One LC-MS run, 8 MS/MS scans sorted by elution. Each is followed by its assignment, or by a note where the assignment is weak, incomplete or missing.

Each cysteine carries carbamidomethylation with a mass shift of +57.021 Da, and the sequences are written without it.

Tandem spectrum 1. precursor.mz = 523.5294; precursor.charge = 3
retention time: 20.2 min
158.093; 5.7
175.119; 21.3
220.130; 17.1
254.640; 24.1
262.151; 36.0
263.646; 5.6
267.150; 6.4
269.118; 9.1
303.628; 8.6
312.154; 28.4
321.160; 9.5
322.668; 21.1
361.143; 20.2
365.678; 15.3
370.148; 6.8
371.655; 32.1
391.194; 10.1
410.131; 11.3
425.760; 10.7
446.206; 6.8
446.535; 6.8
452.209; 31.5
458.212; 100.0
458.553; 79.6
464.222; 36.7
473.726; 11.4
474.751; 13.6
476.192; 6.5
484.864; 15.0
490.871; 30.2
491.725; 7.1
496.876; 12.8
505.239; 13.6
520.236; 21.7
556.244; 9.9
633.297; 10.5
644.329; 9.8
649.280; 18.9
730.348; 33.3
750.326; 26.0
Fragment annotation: 175.119 is y1 +R, 262.151 is y2 +S, 391.194 is y3 +E, 520.236 is y4 +E, 649.280 is y5 +E, 750.326 is y6 +T, 269.118 is b4 2+, 410.131 is b6 2+ +S[Phospho]D, 158.093 is y1-NH3, 220.130 is b4-H3PO4 2+, 303.628 is b5-H3PO4 2+, 361.143 is b6-H3PO4 2+, 476.192 is b8-H3PO4 2+, 490.871 is precursor-H3PO4 3+
Proposed peptide: GRRS[Phospho]S[Phospho]DTEEESR (confidence 0.95)
Elemental formula: C52H91N21O31P2
Precursor error: -0.1 ppm
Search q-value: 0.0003
Protein match: Serine/Arginine-related protein 53 (RSRC1, Q96IZ7)
Organism: Homo sapiens

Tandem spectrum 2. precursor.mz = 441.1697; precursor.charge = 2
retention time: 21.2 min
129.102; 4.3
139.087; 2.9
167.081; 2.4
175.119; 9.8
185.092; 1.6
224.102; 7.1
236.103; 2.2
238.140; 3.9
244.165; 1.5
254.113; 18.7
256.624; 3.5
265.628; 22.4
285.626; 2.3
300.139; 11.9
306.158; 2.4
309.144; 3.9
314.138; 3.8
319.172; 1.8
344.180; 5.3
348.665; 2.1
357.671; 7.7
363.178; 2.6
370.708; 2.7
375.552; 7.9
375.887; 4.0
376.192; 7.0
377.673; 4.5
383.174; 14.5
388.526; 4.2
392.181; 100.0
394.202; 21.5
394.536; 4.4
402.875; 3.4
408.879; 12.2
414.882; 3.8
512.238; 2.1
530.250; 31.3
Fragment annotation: 175.119 is y1 +R, 306.158 is y2 +M, 530.250 is y4 +HS, 265.628 is y4 2+, 309.144 is y5 2+ +S, 357.671 is y6 2+ +P, 512.238 is y4-H2O, 256.624 is y4-H2O 2+, 300.139 is y5-H2O 2+, 348.665 is y6-H2O 2+, 167.081 is b2-H3PO4, 254.113 is b3-H3PO4, 392.181 is precursor-H3PO4 2+, 185.092 is internal-PS
Proposed peptide: S[Phospho]PSHSMR (confidence 0.65); or SPS[Phospho]HSMR (confidence 0.30)
The fragments leave the site open.
Protein match: Histone-lysine N-methyltransferase 2A (KMT2A, Q03164)
Organism: Homo sapiens

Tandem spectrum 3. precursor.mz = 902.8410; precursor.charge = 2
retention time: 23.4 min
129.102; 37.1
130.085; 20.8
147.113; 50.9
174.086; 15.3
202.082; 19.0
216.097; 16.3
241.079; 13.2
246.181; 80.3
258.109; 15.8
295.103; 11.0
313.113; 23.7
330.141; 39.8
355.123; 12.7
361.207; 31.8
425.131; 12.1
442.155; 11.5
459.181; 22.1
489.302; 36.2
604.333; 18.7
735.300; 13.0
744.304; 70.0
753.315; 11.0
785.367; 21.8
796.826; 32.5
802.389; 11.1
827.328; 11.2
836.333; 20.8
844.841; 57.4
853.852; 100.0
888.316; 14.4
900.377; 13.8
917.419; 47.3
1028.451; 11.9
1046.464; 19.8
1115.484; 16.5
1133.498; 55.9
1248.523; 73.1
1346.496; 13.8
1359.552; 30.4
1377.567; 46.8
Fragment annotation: 147.113 is y1 +K, 246.181 is y2 +V, 361.207 is y3 +D, 489.302 is y4 +K, 604.333 is y5 +D, 900.377 is y7 +S[Phospho]E, 1346.496 is y11, 202.082 is b2 +NS, 330.141 is b3 +Q, 459.181 is b4 +E, 129.102 is y1-H2O, 130.085 is y1-NH3, 802.389 is y7-H3PO4, 917.419 is y8-H3PO4, 1046.464 is y9-H3PO4, 1133.498 is y10-H3PO4, 1248.523 is y11-H3PO4, 1377.567 is y12-H3PO4, 753.315 is y13-H3PO4 2+, 796.826 is y14-H3PO4 2+, 313.113 is b3-NH3, 442.155 is b4-NH3, 174.086 is a2, 853.852 is precursor-H3PO4 2+, 216.097 is internal-SQ, 258.109 is internal-QE
Proposed peptide: NSQEDSEDS[Phospho]EDKDVK (confidence 0.99)
Elemental formula: C66H106N19O38P
Precursor error: -0.5 ppm
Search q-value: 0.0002
Protein match: Nuclear ubiquitous casein and cyclin-dependent kinase substrate 1 (NUCKS1, Q9H1E3)
Organism: Homo sapiens

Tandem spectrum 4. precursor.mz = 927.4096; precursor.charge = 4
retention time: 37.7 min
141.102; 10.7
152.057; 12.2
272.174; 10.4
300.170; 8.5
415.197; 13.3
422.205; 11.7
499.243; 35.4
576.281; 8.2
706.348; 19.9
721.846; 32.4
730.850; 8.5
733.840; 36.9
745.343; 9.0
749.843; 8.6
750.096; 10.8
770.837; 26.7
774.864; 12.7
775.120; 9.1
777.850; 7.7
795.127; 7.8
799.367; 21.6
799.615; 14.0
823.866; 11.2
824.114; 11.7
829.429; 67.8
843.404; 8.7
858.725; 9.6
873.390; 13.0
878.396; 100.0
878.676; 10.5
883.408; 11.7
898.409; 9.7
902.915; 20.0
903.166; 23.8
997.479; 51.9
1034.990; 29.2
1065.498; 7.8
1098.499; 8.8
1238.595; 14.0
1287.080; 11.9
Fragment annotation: 706.348 is y8, 843.404 is y9 +H, 422.205 is y9 2+, 997.479 is y11 +PG, 499.243 is y11 2+, 770.837 is y16 2+, 823.866 is y34 4+, 300.170 is b2 +IW, 415.197 is b3 +D, 883.408 is y10-NH3, 576.281 is y13-H3PO4 2+, 721.846 is y16-H3PO4 2+, 1034.990 is b21-H3PO4 2+, 272.174 is a2, 902.915 is precursor-H3PO4 4+, 824.114 is y34 4+ isotope, 903.166 is precursor-H3PO4 4+ isotope
Proposed peptide: IWDPTPSHT[Phospho]PAGAATPGRGDTPGHAT[Phospho]PGHGGATSSAR (confidence 0.15); or IWDPTPSHTPAGAATPGRGDT[Phospho]PGHAT[Phospho]PGHGGATSSAR (confidence 0.15); or IWDPT[Phospho]PSHTPAGAATPGRGDTPGHAT[Phospho]PGHGGATSSAR (confidence 0.10); or IWDPTPSHTPAGAAT[Phospho]PGRGDTPGHAT[Phospho]PGHGGATSSAR (confidence 0.10)
The fragments leave the site open.

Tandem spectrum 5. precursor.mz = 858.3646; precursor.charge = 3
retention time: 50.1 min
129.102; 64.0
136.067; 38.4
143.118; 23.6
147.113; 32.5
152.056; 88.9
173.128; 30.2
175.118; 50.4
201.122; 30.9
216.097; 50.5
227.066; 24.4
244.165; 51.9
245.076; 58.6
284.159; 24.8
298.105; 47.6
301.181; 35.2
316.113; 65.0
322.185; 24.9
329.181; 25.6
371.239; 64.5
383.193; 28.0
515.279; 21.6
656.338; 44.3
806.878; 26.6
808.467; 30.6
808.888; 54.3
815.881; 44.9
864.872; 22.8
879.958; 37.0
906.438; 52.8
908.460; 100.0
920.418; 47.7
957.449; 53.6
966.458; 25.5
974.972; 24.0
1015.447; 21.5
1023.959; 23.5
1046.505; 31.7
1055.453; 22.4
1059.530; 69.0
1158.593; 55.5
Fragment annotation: 175.118 is y1 +R, 371.239 is y3 +PV, 906.438 is y8, 864.872 is y16 2+, 245.076 is b2 +ED, 316.113 is b3 +A, 808.467 is y8-H3PO4, 1046.505 is y10-H3PO4, 815.881 is y16-H3PO4 2+, 1023.959 is y20-H3PO4 2+, 227.066 is b2-H2O, 298.105 is b3-H2O
Proposed peptide: EDALDDSVSSSSVHAS[Phospho]PLASS[Phospho]PVR (confidence 0.60); or EDALDDSVSSSSVHAS[Phospho]PLAS[Phospho]SPVR (confidence 0.25)
The fragments leave the site open.

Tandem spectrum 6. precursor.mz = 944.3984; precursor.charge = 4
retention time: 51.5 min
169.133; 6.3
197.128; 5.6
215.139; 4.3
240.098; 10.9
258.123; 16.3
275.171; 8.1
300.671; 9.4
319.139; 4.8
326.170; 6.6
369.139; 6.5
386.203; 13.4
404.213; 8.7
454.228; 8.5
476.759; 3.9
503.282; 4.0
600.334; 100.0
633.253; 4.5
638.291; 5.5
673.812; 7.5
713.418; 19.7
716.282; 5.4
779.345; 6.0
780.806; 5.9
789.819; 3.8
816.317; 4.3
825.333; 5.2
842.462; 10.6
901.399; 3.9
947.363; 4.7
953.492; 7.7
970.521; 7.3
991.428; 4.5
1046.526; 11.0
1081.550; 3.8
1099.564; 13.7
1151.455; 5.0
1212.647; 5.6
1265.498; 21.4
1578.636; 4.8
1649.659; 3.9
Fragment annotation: 275.171 is y2 +QK, 404.213 is y3 +E, 503.282 is y4 +V, 600.334 is y5 +P, 300.671 is y5 2+, 713.418 is y6 +I, 842.462 is y7 +E, 970.521 is y8 +Q, 1099.564 is y9 +E, 1212.647 is y10 +I, 319.139 is b3 +NGF, 779.345 is b7, 991.428 is b9 +PD, 1151.455 is b10 +C, 1265.498 is b11 +N, 633.253 is b11 2+, 1578.636 is b14 +PSE, 789.819 is b14 2+, 1649.659 is b15 +A, 825.333 is b15 2+, 386.203 is y3-H2O, 953.492 is y8-NH3, 476.759 is y8-H2O 2+, 1081.550 is y9-H2O, 780.806 is b14-H2O 2+, 169.133 is internal-PV-CO, 197.128 is internal-PV, 326.170 is internal-PVE, 454.228 is internal-PVEQ
Proposed peptide: NGFPHPEPDCNPSEAAS[Phospho]EESNSEIEQEIPVEQK (confidence 0.35); or NGFPHPEPDCNPSEAASEES[Phospho]NSEIEQEIPVEQK (confidence 0.35); or NGFPHPEPDCNPSEAASEESNS[Phospho]EIEQEIPVEQK (confidence 0.30)
The fragments leave the site open.
Protein match: Nucleolar RNA helicase 2 (DDX21, Q9NR30)
Organism: Homo sapiens

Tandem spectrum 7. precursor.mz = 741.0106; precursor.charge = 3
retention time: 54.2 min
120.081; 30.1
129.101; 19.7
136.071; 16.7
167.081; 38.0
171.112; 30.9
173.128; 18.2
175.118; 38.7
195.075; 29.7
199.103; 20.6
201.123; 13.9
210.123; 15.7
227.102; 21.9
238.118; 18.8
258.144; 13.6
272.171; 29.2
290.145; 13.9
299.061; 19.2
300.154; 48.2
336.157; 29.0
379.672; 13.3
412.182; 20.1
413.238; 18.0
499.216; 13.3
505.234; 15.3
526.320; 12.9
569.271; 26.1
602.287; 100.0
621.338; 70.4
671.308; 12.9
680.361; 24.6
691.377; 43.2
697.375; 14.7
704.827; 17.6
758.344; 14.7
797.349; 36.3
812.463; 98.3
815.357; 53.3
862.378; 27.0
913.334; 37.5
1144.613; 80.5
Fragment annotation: 175.118 is y1 +R, 290.145 is y2 +D, 505.234 is y4 +SQ, 602.287 is y5 +P, 913.334 is y8 +GSS[Phospho], 171.112 is b2 +LG, 300.154 is b3 +E, 413.238 is b4 +L, 526.320 is b5 +L, 671.308 is y6-H3PO4, 336.157 is y6-H3PO4 2+, 758.344 is y7-H3PO4, 379.672 is y7-H3PO4 2+, 815.357 is y8-H3PO4, 680.361 is b7-NH3, 258.144 is internal-SLG, 412.182 is internal-PEGQ, 499.216 is internal-PEGQS
Proposed peptide: LGELLGNPEGQSLGSS[Phospho]PSQDR (confidence 0.99)
Elemental formula: C88H146N27O38P
Precursor error: +1.8 ppm
Protein match: Zinc finger protein 623 (ZNF623, O75123)
Organism: Homo sapiens

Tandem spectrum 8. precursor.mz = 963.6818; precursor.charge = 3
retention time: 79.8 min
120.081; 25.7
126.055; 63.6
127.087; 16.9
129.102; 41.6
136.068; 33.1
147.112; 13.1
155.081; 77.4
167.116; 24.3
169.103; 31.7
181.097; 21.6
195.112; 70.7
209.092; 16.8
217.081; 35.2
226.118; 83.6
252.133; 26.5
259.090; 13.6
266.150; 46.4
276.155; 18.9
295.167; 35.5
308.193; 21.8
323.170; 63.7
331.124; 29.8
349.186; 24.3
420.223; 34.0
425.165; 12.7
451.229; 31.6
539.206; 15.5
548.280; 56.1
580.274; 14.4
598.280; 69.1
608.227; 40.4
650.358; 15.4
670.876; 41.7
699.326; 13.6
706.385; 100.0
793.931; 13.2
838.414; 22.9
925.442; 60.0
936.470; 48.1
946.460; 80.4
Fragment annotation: 147.112 is y1 +K, 276.155 is y2 +E, 650.358 is y5 +NFL, 838.414 is y7 +GM, 925.442 is y8 +S, 209.092 is b2 +[Gln->pyro-Glu]-QP, 425.165 is b4 +SE, 539.206 is b5 +N, 129.102 is y1-H2O, 608.227 is b6-H3PO4, 181.097 is a2, 120.081 is imm(F)
Proposed peptide: [Gln->pyro-Glu]-QPSENS[Phospho]VTDSNSDS[Phospho]EDESGMNFLEK (confidence 0.15); or [Gln->pyro-Glu]-QPSENS[Phospho]VTDS[Phospho]NSDSEDESGMNFLEK (confidence 0.15); or [Gln->pyro-Glu]-QPSENS[Phospho]VTDSNS[Phospho]DSEDESGMNFLEK (confidence 0.10); or [Gln->pyro-Glu]-QPSENSVTDS[Phospho]NSDS[Phospho]EDESGMNFLEK (confidence 0.10)
The fragments leave the site open.

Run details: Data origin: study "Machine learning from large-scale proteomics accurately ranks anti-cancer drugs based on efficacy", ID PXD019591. This sample is of Homo sapiens origin. Sample details: material: cancer cell line. Proteins were subjected to digestion with trypsin. Spectrometer: Q Exactive Plus.